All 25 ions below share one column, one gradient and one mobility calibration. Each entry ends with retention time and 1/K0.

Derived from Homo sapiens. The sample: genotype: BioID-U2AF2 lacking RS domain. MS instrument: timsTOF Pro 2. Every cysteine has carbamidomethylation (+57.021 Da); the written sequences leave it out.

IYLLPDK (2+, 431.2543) RT 61.0 min; 1/K0 = 0.812
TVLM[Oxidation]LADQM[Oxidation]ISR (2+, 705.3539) RT 60.7 min; 1/K0 = 1.015
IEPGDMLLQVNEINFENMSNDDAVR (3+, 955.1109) RT 97.5 min; 1/K0 = 1.033
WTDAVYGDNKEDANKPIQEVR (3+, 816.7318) RT 49.5 min; 1/K0 = 1.019
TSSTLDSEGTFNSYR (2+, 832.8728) RT 51.6 min; 1/K0 = 1.066
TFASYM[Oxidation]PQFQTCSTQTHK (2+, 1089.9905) RT 60.0 min; 1/K0 = 1.245
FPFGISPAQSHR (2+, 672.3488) RT 57.5 min; 1/K0 = 0.978
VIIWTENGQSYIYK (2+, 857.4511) RT 71.6 min; 1/K0 = 1.157
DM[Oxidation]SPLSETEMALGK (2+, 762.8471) RT 69.4 min; 1/K0 = 1.055
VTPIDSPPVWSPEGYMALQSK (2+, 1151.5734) RT 86.9 min; 1/K0 = 1.254
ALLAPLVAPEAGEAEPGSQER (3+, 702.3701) RT 74.8 min; 1/K0 = 0.994
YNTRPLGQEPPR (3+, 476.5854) RT 33.2 min; 1/K0 = 0.827
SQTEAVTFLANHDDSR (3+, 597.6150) RT 52.1 min; 1/K0 = 0.925
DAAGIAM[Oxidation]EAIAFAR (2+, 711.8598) RT 82.2 min; 1/K0 = 0.993
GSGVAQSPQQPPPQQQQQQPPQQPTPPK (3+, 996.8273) RT 41.2 min; 1/K0 = 1.044
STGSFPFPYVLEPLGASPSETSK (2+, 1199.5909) RT 97.1 min; 1/K0 = 1.266
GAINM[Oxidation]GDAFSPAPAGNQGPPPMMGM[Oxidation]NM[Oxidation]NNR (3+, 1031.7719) RT 64.6 min; 1/K0 = 1.049
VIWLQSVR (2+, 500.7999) RT 63.8 min; 1/K0 = 0.876
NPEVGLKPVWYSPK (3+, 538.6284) RT 61.6 min; 1/K0 = 0.932
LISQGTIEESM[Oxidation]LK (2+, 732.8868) RT 54.4 min; 1/K0 = 1.039
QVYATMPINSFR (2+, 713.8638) RT 66.6 min; 1/K0 = 1.007
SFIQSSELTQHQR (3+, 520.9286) RT 43.7 min; 1/K0 = 0.834
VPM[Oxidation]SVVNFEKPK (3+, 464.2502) RT 45.7 min; 1/K0 = 0.799
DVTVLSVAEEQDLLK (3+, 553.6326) RT 86.8 min; 1/K0 = 0.855
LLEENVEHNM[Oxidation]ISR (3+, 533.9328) RT 42.0 min; 1/K0 = 0.838